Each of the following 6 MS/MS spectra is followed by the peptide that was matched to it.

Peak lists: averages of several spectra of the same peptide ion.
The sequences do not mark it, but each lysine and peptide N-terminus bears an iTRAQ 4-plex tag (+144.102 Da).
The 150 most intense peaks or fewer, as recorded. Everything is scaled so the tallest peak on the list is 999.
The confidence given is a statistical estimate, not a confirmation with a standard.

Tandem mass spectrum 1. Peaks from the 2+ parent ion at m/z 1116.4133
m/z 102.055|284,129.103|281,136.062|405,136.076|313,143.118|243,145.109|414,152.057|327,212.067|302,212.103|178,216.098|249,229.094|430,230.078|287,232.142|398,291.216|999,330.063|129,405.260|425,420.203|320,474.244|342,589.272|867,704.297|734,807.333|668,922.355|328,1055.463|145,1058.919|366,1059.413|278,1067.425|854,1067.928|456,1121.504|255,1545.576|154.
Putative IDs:
#1 SQNDDFS[+79.9663]YEDEEEMNR, probability 0.90
PTMs: phosphorylation on S7
Annotated peaks:
* 420.203 = y(3)+
* 807.333 = y(6)+
* 922.355 = y(7)+
* 232.142 = b(1)+
* 474.244 = b(3)+
* 589.272 = b(4)+
* 704.297 = b(5)+
* 1545.576 = y(12)-H3PO4+
* 1067.425 = prec-H3PO4++
* 230.078 = int(ND)
* 102.055 = immonium E
* 136.076 = immonium Y
* 145.109 = tag ion
* 1067.928 = prec-H3PO4++ isotope

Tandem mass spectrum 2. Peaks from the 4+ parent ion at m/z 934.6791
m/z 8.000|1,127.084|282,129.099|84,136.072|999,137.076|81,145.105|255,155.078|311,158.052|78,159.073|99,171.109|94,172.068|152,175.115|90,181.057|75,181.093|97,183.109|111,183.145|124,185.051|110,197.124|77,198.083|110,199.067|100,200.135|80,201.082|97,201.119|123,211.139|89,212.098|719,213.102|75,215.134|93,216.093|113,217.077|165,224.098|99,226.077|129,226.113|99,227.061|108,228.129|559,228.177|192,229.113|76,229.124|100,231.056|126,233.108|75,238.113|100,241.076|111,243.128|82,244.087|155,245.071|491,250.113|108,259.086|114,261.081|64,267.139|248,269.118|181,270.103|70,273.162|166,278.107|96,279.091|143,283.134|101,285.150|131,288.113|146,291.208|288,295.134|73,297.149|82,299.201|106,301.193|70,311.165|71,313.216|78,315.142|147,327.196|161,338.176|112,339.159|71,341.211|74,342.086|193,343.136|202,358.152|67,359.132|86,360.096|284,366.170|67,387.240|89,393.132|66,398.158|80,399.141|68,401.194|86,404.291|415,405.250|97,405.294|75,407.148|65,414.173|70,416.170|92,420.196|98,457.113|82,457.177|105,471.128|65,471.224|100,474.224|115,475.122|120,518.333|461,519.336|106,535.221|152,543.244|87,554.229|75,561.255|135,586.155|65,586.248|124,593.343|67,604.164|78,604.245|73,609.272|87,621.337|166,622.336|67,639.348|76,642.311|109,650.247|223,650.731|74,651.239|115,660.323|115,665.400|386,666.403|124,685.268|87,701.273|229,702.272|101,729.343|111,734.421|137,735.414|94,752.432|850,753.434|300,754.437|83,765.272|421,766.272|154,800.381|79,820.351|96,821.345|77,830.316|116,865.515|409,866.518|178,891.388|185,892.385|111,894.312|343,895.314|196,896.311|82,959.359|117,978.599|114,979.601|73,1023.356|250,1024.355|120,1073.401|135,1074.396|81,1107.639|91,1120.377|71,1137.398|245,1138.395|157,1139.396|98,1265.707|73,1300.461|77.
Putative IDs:
#1 QM[+15.9949]DDDEENYDEDDEIGGLVQSAEIISFNKL, probability 0.99
PTMs: oxidation on M2
Annotated peaks:
* 404.291 = y(2)+
* 518.333 = y(3)+
* 665.400 = y(4)+
* 752.432 = y(5)+
* 865.515 = y(6)+
* 978.599 = y(7)+
* 1107.639 = y(8)+
* 1265.707 = y(10)+
* 273.162 = b(1)+
* 420.196 = b(2)+
* 535.221 = b(3)+
* 650.247 = b(4)+
* 765.272 = b(5)+
* 894.312 = b(6)+
* 1023.356 = b(7)+
* 1137.398 = b(8)+
* 1300.461 = b(9)+
* 734.421 = y(5)-H2O+
* 735.414 = y(5)-NH3+
* 471.224 = b(3)-CH4SO+
* 586.248 = b(4)-CH4SO+
* 701.273 = b(5)-CH4SO+
* 830.316 = b(6)-CH4SO+
* 959.359 = b(7)-CH4SO+
* 1073.401 = b(8)-CH4SO+
* 1120.377 = b(8)-NH3+
* 228.129 = int(IGG)
* 270.103 = int(SAE-H2O)
* 288.113 = int(SAE)
* 327.196 = int(GGLV)
* 341.211 = int(LVQ)
* 342.086 = int(DDE-H2O)
* 358.152 = int(DEI)
* 360.096 = int(DDE)
* 393.132 = int(NYD)
* 401.194 = int(SAEI)
* 407.148 = int(ENY)
* 416.170 = int(QSAE)
* 475.122 = int(DDDE)
* 621.337 = int(SFNK)
* 136.072 = immonium Y
* 145.105 = tag ion
* 137.076 = immonium Y isotope
* 405.294 = y(2)+ isotope
* 519.336 = y(3)+ isotope
* 622.336 = int(SFNK) isotope
* 666.403 = y(4)+ isotope
* 702.272 = b(5)-CH4SO+ isotope
* 753.434 = y(5)+ isotope
* 754.437 = y(5)+ 2nd isotope
* 766.272 = b(5)+ isotope
* 866.518 = y(6)+ isotope
* 895.314 = b(6)+ isotope
* 896.311 = b(6)+ 2nd isotope
* 979.601 = y(7)+ isotope
* 1024.355 = b(7)+ isotope
* 1074.396 = b(8)-CH4SO+ isotope
* 1138.395 = b(8)+ isotope
* 1139.396 = b(8)+ 2nd isotope

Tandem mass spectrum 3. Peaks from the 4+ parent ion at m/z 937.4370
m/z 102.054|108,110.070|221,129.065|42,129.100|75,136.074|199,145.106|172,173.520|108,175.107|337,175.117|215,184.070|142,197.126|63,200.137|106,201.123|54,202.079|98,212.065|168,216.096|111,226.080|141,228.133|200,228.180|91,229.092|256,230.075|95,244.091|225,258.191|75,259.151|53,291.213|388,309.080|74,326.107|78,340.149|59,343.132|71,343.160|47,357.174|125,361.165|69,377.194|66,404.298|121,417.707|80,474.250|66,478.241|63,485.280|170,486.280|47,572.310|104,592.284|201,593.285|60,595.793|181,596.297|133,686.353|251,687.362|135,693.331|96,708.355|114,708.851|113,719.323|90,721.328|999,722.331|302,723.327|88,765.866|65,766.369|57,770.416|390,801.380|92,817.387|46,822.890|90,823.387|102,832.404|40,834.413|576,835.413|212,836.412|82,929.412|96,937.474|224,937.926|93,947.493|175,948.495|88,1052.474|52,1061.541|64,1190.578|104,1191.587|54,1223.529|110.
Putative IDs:
#1 MTTNEILNEINNNNNNDNDNNNKDNSPVNR, probability 0.99
PTMs: only the fixed ones
Annotated peaks:
* 175.117 = y(1)+
* 485.280 = y(4)+
* 572.310 = y(5)+
* 686.353 = y(6)+
* 801.380 = y(7)+
* 708.355 = y(11)++
* 765.866 = y(12)++
* 822.890 = y(13)++
* 1052.474 = y(26)+++
* 377.194 = b(2)+
* 478.241 = b(3)+
* 592.284 = b(4)+
* 721.328 = b(5)+
* 834.413 = b(6)+
* 947.493 = b(7)+
* 1061.541 = b(8)+
* 1190.578 = b(9)+
* 817.387 = b(6)-NH3+
* 693.331 = a(5)+
* 343.132 = int(NNN)
* 357.174 = int(NEI)
* 102.054 = immonium E
* 145.106 = tag ion
* 486.280 = y(4)+ isotope
* 593.285 = b(4)+ isotope
* 687.362 = y(6)+ isotope
* 708.851 = y(11)++ isotope
* 722.331 = b(5)+ isotope
* 723.327 = b(5)+ 2nd isotope
* 766.369 = y(12)++ isotope
* 823.387 = y(13)++ isotope
* 835.413 = b(6)+ isotope
* 836.412 = b(6)+ 2nd isotope
* 948.495 = b(7)+ isotope
* 1191.587 = b(9)+ isotope

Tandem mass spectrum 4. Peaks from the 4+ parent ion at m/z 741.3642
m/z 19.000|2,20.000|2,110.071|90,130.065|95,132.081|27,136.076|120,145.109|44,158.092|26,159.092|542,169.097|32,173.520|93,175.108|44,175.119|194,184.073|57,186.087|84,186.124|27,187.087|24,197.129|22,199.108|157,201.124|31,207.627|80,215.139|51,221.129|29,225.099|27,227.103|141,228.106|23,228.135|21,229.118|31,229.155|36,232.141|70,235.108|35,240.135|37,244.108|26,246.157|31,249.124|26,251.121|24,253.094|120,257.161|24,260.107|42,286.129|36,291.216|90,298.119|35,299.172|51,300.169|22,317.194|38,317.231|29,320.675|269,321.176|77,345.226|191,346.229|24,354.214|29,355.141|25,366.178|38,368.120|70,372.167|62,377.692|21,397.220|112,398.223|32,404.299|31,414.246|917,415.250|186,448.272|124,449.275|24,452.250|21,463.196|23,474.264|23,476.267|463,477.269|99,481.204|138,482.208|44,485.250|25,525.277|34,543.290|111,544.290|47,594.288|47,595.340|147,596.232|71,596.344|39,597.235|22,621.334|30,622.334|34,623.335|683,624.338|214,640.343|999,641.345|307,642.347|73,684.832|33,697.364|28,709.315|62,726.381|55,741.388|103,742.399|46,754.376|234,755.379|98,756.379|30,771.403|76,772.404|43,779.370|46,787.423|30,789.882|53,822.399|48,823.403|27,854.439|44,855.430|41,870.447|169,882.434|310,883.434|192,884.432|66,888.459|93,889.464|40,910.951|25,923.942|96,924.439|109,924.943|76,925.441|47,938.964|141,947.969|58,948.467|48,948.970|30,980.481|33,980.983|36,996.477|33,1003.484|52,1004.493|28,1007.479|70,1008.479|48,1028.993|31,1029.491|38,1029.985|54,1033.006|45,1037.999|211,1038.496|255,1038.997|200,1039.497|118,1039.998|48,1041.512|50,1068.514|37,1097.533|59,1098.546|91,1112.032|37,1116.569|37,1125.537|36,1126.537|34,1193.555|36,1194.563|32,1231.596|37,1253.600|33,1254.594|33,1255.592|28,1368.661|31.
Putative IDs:
#1 SLMFMQWGQLLDHDLDFTPEPAAR, probability 0.99
PTMs: only the fixed ones
Annotated peaks:
* 175.119 = y(1)+
* 246.157 = y(2)+
* 317.194 = y(3)+
* 414.246 = y(4)+
* 207.627 = y(4)++
* 543.290 = y(5)+
* 640.343 = y(6)+
* 320.675 = y(6)++
* 888.459 = y(8)+
* 1003.484 = y(9)+
* 1116.569 = y(10)+
* 1231.596 = y(11)+
* 1368.661 = y(12)+
* 684.832 = y(12)++
* 855.430 = y(15)++
* 947.969 = y(17)++
* 232.141 = b(1)+
* 345.226 = b(2)+
* 476.267 = b(3)+
* 623.335 = b(4)+
* 754.376 = b(5)+
* 882.434 = b(6)+
* 1068.514 = b(7)+
* 1125.537 = b(8)+
* 1253.600 = b(9)+
* 923.942 = b(14)++
* 980.481 = b(15)++
* 1037.999 = b(16)++
* 158.092 = y(1)-NH3+
* 300.169 = y(3)-NH3+
* 397.220 = y(4)-NH3+
* 525.277 = y(5)-H2O+
* 622.334 = y(6)-H2O+
* 870.447 = y(8)-H2O+
* 789.882 = y(14)-H2O++
* 910.951 = y(16)-NH3++
* 938.964 = y(17)-H2O++
* 1028.993 = b(16)-H2O++
* 317.231 = a(2)+
* 448.272 = a(3)+
* 595.340 = a(4)+
* 726.381 = a(5)+
* 854.439 = a(6)+
* 1097.533 = a(8)+
* 169.097 = int(PA)
* 186.087 = int(GQ)
* 199.108 = int(TP)
* 201.124 = int(LD-CO)
* 221.129 = int(FT-CO)
* 225.099 = int(DH-CO)
* 227.103 = int(PE)
* 229.118 = int(LD)
* 240.135 = int(PAA)
* 244.108 = int(WG)
* 249.124 = int(FT)
* 253.094 = int(DH)
* 260.107 = int(MQ)
* 299.172 = int(GQL)
* 366.178 = int(LDH)
* 368.120 = int(DHD)
* 372.167 = int(QWG)
* 481.204 = int(LDHD)
* 485.250 = int(WGQL)
* 110.071 = immonium H
* 159.092 = immonium W
* 145.109 = tag ion
* 187.087 = int(GQ) isotope
* 228.106 = int(PE) isotope
* 321.176 = y(6)++ isotope
* 346.229 = b(2)+ isotope
* 398.223 = y(4)-NH3+ isotope
* 415.250 = y(4)+ isotope
* 449.275 = a(3)+ isotope
* 477.269 = b(3)+ isotope
* 482.208 = int(LDHD) isotope
* 544.290 = y(5)+ isotope
* 596.344 = a(4)+ isotope
* 624.338 = b(4)+ isotope
* 641.345 = y(6)+ isotope
* 642.347 = y(6)+ 2nd isotope
* 755.379 = b(5)+ isotope
* 756.379 = b(5)+ 2nd isotope
* 883.434 = b(6)+ isotope
* 884.432 = b(6)+ 2nd isotope
* 889.464 = y(8)+ isotope
* 924.439 = b(14)++ isotope
* 924.943 = b(14)++ 2nd isotope
* 925.441 = b(14)++ 3rd isotope
* 948.467 = y(17)++ isotope
* 948.970 = y(17)++ 2nd isotope
* 980.983 = b(15)++ isotope
* 1004.493 = y(9)+ isotope
* 1029.491 = b(16)-H2O++ isotope
* 1029.985 = b(16)-H2O++ 2nd isotope
* 1038.496 = b(16)++ isotope
* 1038.997 = b(16)++ 2nd isotope
* 1039.497 = b(16)++ 3rd isotope
* 1126.537 = b(8)+ isotope
* 1254.594 = b(9)+ isotope
* 1255.592 = b(9)+ 2nd isotope

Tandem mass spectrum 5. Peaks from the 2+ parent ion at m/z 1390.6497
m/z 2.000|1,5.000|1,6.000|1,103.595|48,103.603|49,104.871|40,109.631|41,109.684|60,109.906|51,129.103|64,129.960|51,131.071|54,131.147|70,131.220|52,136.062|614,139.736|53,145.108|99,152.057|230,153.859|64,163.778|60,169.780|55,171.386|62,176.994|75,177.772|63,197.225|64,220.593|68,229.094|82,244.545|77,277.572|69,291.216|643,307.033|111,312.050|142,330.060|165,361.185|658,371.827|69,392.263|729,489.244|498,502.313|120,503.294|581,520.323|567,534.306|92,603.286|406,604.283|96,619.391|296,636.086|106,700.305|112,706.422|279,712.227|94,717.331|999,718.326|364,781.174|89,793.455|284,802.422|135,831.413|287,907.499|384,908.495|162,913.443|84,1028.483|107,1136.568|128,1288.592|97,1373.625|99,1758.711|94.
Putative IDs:
#1 TDQNNLTNNENQNNDNSSVQTK, probability 0.99
PTMs: only the fixed ones
Annotated peaks:
* 291.216 = y(1)+
* 392.263 = y(2)+
* 520.323 = y(3)+
* 619.391 = y(4)+
* 706.422 = y(5)+
* 793.455 = y(6)+
* 907.499 = y(7)+
* 1136.568 = y(9)+
* 361.185 = b(2)+
* 489.244 = b(3)+
* 603.286 = b(4)+
* 717.331 = b(5)+
* 1288.592 = b(10)+
* 502.313 = y(3)-H2O+
* 503.294 = y(3)-NH3+
* 700.305 = b(5)-NH3+
* 1028.483 = b(8)-NH3+
* 229.094 = int(NN)
* 145.108 = tag ion
* 604.283 = b(4)+ isotope
* 718.326 = b(5)+ isotope
* 908.495 = y(7)+ isotope

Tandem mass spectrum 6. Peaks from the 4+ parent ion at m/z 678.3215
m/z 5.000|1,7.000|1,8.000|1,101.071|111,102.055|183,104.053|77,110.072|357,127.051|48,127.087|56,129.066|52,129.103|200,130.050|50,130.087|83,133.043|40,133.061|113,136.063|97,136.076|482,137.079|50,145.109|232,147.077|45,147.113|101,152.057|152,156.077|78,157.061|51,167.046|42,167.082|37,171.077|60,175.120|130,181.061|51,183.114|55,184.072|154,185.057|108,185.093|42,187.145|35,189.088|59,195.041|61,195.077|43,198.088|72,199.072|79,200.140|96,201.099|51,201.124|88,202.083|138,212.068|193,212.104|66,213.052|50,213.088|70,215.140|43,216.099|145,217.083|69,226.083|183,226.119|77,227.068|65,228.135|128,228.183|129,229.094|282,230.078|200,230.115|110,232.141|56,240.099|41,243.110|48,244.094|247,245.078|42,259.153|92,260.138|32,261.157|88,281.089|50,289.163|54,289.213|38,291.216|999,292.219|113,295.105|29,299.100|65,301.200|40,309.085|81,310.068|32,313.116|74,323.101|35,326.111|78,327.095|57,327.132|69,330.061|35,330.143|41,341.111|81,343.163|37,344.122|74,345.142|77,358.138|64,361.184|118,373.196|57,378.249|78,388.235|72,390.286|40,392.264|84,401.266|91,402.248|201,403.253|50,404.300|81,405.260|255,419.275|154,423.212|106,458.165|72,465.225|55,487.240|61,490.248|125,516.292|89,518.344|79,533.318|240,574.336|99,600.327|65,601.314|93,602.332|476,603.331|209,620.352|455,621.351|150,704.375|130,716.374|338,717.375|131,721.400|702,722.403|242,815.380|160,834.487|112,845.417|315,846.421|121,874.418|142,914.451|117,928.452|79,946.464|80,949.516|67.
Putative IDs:
#1 SEQLNETQDTNNENDITSNQK, probability 0.99
PTMs: only the fixed ones
Annotated peaks:
* 291.216 = y(1)+
* 419.275 = y(2)+
* 533.318 = y(3)+
* 620.352 = y(4)+
* 721.400 = y(5)+
* 834.487 = y(6)+
* 949.516 = y(7)+
* 232.141 = b(1)+
* 361.184 = b(2)+
* 602.332 = b(4)+
* 716.374 = b(5)+
* 845.417 = b(6)+
* 946.464 = b(7)+
* 401.266 = y(2)-H2O+
* 402.248 = y(2)-NH3+
* 516.292 = y(3)-NH3+
* 704.375 = y(5)-NH3+
* 928.452 = b(7)-H2O+
* 574.336 = a(4)+
* 327.132 = int(NET-H2O)
* 330.143 = int(TNN)
* 343.163 = int(NDI)
* 345.142 = int(NET)
* 358.138 = int(NNE)
* 101.071 = immonium Q
* 102.055 = immonium E
* 145.109 = tag ion
* 292.219 = y(1)+ isotope
* 403.253 = y(2)-NH3+ isotope
* 603.331 = b(4)+ isotope
* 621.351 = y(4)+ isotope
* 717.375 = b(5)+ isotope
* 722.403 = y(5)+ isotope
* 846.421 = b(6)+ isotope

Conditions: The specimen is from Plasmodium falciparum. Fragmentation: HCD.